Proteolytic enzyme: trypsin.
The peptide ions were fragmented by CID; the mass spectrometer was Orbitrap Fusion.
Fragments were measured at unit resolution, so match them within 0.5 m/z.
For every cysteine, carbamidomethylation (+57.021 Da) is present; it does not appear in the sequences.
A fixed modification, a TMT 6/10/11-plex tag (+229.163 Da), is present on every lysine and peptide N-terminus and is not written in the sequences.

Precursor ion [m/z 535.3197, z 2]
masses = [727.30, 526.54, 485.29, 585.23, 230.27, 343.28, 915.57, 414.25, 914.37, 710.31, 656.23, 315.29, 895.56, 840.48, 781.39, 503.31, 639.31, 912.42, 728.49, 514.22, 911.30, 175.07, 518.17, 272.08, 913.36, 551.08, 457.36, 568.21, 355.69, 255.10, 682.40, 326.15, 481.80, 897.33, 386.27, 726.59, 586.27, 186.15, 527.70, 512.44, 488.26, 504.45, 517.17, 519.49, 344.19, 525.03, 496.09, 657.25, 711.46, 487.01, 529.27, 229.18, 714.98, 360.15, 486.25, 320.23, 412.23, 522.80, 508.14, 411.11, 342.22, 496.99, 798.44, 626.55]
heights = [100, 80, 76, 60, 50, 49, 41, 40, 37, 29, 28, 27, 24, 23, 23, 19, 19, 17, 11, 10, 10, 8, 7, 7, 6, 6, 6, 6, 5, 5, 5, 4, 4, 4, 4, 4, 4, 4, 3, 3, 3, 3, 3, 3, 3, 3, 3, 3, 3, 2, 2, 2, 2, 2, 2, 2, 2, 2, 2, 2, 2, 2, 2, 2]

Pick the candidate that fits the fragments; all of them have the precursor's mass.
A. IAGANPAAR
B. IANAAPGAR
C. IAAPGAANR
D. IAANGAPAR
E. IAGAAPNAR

Selected: C, IAAPGAANR.

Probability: 0.99
Labelled peaks: 175.07 -> y1 +R; 360.15 -> y3 +AN; 488.26 -> y5 +GA; 585.23 -> y6 +P; 656.23 -> y7 +A; 727.30 -> y8 +A; 343.28 -> b1 +I; 414.25 -> b2 +A; 485.29 -> b3 +A; 639.31 -> b5 +PG; 781.39 -> b7 +AA; 895.56 -> b8 +N; 272.08 -> y2-NH3; 568.21 -> y6-NH3; 315.29 -> a1; 386.27 -> a2; 457.36 -> a3; 682.40 -> a6; 710.31 -> b6 or y8-NH3; 526.54 -> prec-H2O^2; 486.25 -> b3+i; 586.27 -> y6+i; 657.25 -> y7+i; 728.49 -> y8+i